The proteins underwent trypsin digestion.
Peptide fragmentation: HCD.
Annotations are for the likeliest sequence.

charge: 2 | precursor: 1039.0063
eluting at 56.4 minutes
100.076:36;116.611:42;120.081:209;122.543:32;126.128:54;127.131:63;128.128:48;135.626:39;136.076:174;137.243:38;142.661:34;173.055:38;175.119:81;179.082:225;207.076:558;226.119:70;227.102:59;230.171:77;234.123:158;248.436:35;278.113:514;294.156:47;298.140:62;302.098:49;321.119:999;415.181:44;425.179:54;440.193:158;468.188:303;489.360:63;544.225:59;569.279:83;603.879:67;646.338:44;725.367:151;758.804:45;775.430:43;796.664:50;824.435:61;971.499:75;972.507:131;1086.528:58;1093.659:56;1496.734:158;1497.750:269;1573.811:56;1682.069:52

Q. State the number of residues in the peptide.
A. The peptide is 17 residues long.

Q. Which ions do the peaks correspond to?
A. 175.119 y1 +R | 569.279 y4 +HQE | 725.367 y6 +GV | 824.435 y7 +V | 971.499 y8 +F | 1086.528 y9 +D | 1496.734 y13 | 207.076 b1 +[Carbamyl]-Y | 321.119 b2 +N | 468.188 b3 +F | 179.082 a1 | 440.193 a3 | 227.102 int(PE) | 294.156 int(GVH) | 298.140 int(PEA) | 120.081 imm F | 136.076 imm Y | 1497.750 y13 13C

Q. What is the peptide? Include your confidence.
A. [Carbamyl]-YNFLPEALDFVGVHQER
Confidence: 99%

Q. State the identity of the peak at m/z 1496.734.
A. At m/z 1496.734 the ion is y13, which denotes the last 13 residues (PEALDFVGVHQER), charge 1+.

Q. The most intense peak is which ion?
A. Ion b2 is the peak at m/z 321.119: the first 2 residues (YN), charge 1+.

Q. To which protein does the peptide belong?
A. Nucleoporin NUP188 (NUP188, Q5SRE5), residues 1413 to 1429.